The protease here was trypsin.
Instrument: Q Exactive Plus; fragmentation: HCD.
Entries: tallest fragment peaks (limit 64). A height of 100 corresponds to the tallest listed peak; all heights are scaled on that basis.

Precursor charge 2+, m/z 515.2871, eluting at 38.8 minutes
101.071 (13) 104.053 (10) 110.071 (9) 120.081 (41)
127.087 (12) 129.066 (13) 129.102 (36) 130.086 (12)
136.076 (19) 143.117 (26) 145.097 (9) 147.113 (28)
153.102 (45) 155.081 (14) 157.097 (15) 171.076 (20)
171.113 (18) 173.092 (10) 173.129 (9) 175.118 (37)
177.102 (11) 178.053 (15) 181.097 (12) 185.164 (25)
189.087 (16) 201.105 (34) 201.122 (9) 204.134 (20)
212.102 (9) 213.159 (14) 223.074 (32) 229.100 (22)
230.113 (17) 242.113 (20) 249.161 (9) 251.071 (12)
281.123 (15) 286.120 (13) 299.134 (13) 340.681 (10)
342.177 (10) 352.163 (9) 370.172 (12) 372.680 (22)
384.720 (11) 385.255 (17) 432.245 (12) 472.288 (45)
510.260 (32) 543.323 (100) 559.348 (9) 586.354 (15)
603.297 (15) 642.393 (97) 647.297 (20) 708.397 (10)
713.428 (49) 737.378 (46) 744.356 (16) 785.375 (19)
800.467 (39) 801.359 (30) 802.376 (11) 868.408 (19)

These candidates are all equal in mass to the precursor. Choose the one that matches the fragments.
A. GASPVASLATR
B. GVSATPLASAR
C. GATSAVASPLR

C (GATSAVASPLR).

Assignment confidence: secure
Fragment annotation:
175.12 y1
385.26 y3
472.29 y4
543.32 y5
642.39 y6
713.43 y7
800.47 y8
129.07 b2
230.11 b3
212.10 b3-H2O
299.13 b4-H2O
370.17 b5-H2O
101.07 a2